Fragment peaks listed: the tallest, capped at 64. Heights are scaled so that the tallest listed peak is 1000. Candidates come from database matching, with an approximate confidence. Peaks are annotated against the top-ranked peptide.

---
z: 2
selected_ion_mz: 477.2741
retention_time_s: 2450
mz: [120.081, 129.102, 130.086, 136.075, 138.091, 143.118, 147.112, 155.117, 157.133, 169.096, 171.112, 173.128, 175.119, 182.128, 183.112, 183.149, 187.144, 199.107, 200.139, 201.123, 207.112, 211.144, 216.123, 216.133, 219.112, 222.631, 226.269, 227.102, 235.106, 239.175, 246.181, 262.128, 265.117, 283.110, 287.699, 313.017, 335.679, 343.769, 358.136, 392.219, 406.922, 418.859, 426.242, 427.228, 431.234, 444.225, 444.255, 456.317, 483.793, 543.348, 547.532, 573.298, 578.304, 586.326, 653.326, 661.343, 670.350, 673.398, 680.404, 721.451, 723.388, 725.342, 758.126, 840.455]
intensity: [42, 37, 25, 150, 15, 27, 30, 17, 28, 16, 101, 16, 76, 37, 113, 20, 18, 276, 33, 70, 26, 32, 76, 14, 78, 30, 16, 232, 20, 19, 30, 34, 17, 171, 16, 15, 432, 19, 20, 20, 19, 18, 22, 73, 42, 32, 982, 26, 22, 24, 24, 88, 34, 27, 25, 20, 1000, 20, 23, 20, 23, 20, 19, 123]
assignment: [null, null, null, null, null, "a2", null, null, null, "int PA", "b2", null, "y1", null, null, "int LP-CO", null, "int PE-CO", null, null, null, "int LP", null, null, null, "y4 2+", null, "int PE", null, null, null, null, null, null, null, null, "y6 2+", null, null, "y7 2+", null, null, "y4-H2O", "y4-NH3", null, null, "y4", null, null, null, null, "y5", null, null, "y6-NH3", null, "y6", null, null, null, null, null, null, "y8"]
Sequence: LGLPEPATR - 99%
Molecular formula: C42H72N12O13; Mass error: -0.6 ppm; Explained intensity: 69%; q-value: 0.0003; Organism: Candidatus Thiodictyon; Neutral mass: 952.534 Da; Residues the ladder does not order: P6-T8

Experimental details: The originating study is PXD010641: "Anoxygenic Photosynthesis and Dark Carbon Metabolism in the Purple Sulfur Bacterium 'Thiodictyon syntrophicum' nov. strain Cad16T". The origin of the sample is Candidatus Thiodictyon syntrophicum str. Cad16. Experimental condition: strain: Cad16T; genome: GCA_002813775.1; material: cells from in situ dialysis bag culture; medium: autotrophic Pfennig's medium II; setting: Lake Cadagno chemocline, in situ. Protease for the digest: trypsin. The spectra come from Q Exactive, and fragmentation was by HCD.